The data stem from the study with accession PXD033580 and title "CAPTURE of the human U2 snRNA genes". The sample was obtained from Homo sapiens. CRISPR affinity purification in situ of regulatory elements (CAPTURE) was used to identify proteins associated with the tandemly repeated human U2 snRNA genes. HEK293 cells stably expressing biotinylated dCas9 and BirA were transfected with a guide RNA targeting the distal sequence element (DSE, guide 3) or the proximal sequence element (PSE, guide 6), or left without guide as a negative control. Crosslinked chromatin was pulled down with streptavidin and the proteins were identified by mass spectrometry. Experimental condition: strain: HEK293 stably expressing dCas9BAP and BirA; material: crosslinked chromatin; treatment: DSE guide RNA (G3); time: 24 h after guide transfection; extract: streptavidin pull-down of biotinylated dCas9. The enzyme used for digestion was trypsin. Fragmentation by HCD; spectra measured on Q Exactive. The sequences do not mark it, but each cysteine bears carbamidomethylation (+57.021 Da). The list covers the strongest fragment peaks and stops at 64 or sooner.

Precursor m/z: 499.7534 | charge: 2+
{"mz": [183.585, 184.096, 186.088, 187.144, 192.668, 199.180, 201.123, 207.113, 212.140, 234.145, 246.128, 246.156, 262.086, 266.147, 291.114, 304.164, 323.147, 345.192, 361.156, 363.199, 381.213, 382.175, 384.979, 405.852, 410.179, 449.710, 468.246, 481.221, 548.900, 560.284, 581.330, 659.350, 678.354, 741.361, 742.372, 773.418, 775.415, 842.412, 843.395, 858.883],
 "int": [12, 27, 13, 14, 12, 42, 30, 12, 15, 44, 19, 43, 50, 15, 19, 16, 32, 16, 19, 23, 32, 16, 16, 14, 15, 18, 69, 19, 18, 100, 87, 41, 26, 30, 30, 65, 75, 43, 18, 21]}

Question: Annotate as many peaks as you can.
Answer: 581.330 -> y5, 468.246 -> y4, 234.145 -> y2, 842.412 -> y7, 381.213 -> y3, 741.361 -> y6, 363.199 -> y3-18, 361.156 -> int. VTC

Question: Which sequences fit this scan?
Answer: GVTCLSFSK (99%)

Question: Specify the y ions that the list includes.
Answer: y2, y3, y4, y5, y6 and y7.

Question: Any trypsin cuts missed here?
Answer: There are none.